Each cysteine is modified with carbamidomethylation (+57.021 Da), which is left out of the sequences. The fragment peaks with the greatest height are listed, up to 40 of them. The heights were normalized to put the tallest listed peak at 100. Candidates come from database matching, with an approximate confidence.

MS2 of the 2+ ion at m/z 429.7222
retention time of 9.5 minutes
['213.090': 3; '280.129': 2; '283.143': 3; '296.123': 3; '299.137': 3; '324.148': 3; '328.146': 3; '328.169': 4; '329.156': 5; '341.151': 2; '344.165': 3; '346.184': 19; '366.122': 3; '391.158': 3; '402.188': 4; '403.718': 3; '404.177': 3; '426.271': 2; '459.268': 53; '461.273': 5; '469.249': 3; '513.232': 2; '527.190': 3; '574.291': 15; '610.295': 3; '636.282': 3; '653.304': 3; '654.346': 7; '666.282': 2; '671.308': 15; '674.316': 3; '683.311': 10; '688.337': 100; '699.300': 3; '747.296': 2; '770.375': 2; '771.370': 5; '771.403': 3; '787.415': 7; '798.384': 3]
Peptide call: AVNDLGNR
Confidence: probable
Molecular formula: C34H59N13O13
Theoretical neutral mass: 857.4355 Da
Bonds covered: 4 of 7
Precursor neutral mass: 857.430 Da
Residues the ladder does not order: A1-V2, G6-R8
Fragment annotation:
| m/z | ion |
|---|---|
| 329.156 | y3-NH3 |
| 346.184 | y3 |
| 459.268 | y4 |
| 574.291 | y5 |
| 671.308 | y6-NH3 |
| 688.337 | y6 |
| 770.375 | y7-NH3 |

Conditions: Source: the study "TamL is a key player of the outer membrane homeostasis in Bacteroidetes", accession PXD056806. The sample was sourced from Flavobacterium johnsoniae. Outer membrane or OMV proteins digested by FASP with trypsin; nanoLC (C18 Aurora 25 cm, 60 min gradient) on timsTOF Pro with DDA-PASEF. Recorded for this sample: medium: CYE medium. Proteolytic enzyme: trypsin. Mass spectrometer used: timsTOF Pro.